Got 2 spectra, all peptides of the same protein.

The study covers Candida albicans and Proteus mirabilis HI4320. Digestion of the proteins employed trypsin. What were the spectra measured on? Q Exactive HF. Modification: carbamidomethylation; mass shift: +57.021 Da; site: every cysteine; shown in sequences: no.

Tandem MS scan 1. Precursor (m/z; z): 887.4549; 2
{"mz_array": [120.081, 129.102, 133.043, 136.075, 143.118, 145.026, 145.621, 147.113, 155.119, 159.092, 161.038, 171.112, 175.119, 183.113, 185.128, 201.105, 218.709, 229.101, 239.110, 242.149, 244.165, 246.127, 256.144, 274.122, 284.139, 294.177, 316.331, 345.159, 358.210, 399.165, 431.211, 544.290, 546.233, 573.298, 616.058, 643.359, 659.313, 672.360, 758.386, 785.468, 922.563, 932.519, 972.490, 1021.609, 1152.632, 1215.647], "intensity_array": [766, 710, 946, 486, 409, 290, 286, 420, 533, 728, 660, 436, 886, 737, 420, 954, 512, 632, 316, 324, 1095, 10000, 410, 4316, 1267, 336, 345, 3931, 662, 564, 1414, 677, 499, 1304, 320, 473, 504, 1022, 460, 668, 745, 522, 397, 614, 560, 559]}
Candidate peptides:
  CIAVDPWFIVSQNPK [firm, 99%]
Annotated peaks: 246.127 = a2; 274.122 = b2; 345.159 = b3; 431.211 = PWF internal; 573.298 = y5; 284.139 = PW internal; 244.165 = y2; 672.360 = y6; 133.043 = a1; 120.081 = F immonium; 159.092 = W immonium; 129.102 = y1-H2O; 544.290 = PWFI internal; 358.210 = y3; 399.165 = DPW internal; 1215.647 = y10; 932.519 = y8; 546.233 = DPWF internal; 643.359 = PWFIV internal; 171.112 = AV internal; 185.128 = IA internal; 147.113 = y1; 256.144 = PW-CO internal; 143.118 = AV-CO internal

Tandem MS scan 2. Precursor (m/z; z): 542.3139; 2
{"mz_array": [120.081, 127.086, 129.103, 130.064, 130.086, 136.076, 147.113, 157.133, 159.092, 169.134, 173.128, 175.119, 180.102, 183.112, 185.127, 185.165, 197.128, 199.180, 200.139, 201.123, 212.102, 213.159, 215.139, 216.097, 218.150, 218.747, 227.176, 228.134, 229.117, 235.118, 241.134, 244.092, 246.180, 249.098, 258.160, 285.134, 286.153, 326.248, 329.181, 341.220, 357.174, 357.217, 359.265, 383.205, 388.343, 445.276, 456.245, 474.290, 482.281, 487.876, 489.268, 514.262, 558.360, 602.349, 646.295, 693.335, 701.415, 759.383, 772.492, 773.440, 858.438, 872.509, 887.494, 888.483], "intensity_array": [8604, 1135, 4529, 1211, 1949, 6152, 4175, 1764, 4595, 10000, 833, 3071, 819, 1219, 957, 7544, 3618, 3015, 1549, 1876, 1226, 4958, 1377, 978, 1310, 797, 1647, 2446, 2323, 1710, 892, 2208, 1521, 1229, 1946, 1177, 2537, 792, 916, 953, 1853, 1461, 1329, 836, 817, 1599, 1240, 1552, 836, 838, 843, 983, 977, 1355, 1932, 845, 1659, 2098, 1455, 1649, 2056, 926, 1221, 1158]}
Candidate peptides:
  PVWVIDQVK [firm, 99%]
Annotated peaks: 169.134 = a2; 159.092 = W immonium; 129.103 = y1-H2O; 147.113 = y1; 197.128 = b2; 130.086 = y1-NH3; 357.174 = IDQ internal; 701.415 = y6; 246.180 = y2; 357.217 = y3-NH3; 602.349 = y5; 456.245 = VIDQ internal; 887.494 = y7; 514.262 = WVID internal; 489.268 = y4; 482.281 = b4; 383.205 = b3

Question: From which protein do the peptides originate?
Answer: UDP-N-acetyl-D-mannosamine dehydrogenase (rffD, B4F1W0, Proteus mirabilis).

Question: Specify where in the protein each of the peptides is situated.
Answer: CIAVDPWFIVSQNPK (266-280), PVWVIDQVK (296-304).

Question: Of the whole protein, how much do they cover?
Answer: Residue count: 24 covered of 420 total (6%).